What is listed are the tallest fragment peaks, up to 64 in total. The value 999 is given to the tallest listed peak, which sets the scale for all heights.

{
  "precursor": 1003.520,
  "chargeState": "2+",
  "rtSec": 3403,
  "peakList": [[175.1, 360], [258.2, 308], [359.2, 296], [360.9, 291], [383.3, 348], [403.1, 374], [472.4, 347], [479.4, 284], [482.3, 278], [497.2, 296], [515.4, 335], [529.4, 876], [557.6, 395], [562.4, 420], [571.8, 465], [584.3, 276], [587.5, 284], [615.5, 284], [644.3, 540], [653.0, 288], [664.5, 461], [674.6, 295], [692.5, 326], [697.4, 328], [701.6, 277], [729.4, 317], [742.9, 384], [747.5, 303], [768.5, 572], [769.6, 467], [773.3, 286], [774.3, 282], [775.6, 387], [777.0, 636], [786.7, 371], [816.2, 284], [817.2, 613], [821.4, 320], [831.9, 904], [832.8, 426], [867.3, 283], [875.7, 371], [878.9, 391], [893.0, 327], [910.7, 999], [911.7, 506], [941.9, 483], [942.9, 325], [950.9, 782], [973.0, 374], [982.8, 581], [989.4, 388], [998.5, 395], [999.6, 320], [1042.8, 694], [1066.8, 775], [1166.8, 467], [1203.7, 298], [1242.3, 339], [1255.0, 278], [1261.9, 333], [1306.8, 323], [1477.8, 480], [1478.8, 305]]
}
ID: SLQEIQSAYGREDVAALR, probability 0.90
Modifications: none
Elemental formula: C85H140N26O30
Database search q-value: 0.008
Source protein: TIM44-like domain-containing protein (KEC54_12730, A0AAX3WLQ0)
Observed mass: 2005.025 Da
Residues whose order the peaks leave open: S1-S7, A8-R11, V14-A15, A16-L17
Annotation:
- y5, 529.4
- b7-H2O, 768.5
- y6, 644.3
- b13, 1477.8
- b7, 786.7
- y1, 175.1
- b13 iso1, 1478.8
- y11-NH3, 1203.7
- y3, 359.2
- y7, 773.3

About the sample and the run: Source species: Methylorubrum extorquens PA1. The proteins underwent trypsin digestion. For these measurements the instrument was Orbitrap Fusion and fragmentation was done by HCD. MS2 resolution: low (0.5 m/z tolerance).